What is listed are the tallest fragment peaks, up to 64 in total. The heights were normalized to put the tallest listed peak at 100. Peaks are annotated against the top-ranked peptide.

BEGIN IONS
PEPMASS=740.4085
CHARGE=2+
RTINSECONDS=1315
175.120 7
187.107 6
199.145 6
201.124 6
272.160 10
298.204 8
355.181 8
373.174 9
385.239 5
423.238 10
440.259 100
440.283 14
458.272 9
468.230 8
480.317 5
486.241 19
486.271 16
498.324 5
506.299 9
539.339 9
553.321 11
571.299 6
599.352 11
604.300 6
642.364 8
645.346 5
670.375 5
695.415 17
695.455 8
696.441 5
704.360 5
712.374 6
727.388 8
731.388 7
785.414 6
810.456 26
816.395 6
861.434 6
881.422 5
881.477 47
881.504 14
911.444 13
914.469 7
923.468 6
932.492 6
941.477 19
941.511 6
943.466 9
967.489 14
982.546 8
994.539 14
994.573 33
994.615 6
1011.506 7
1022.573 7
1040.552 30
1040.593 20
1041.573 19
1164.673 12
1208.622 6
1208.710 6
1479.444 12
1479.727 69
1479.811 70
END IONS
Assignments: y1 +R (175.120), y4 +PPA (440.259), y5 +V (539.339), y7 +GV (695.415), y8 +D (810.456), y9 +A (881.477), y10 +I (994.573), y12 +GL (1164.673), b4 (373.174), b5 +L (486.271), b6 +I (599.352), b7 +A (670.375), b8 +D (785.414), b10 +GV (941.477), b11 +V (1040.552), y4-NH3 (423.238), b5-H2O (468.230), b10-H2O (923.468), b11-H2O (1022.573), a2 (187.107), precursor-H2O^2 (731.388), precursor (1479.811), internal VV (199.145), b11+i (1041.573)
Hits:
- DVTGLIADGVVPPAR - almost certain
Molecular formula: C65H110N18O21 | Theoretical neutral mass: 1478.8093 Da | Precursor error: -4.6 ppm | Explained intensity: 55% | Cleavages seen: 9 of 14 | Order not fixed by the main ion series: D1-T3, G9-V10, P12-A14
Probable second peptide in the scan: SLAIIGAAAGAQLAPR, 2+, precursor 740.43. Ions: b2 (201.124), b3 (272.160), b4 (385.239), b5 (498.324), y11 (982.546), b14 (1208.710)

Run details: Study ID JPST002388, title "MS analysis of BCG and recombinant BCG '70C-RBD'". The study checks expression of a recombinant fusion protein (MPB70 C-terminal region with the SARS-CoV-2 spike receptor-binding domain) in Mycobacterium bovis BCG. Culture filtrate and cell lysate of parental BCG and recombinant BCG 70C-RBD were separated by SDS-PAGE, and bands near 40 and 60 kDa were analysed by LC-MS/MS. Sample details: organism: Mycobacterium bovis BCG; medium: Sauton medium; extract: SDS-PAGE gel band, in-gel trypsin digest. Enzyme used for proteolysis: trypsin. The instrument in this experiment was TripleTOF 5600.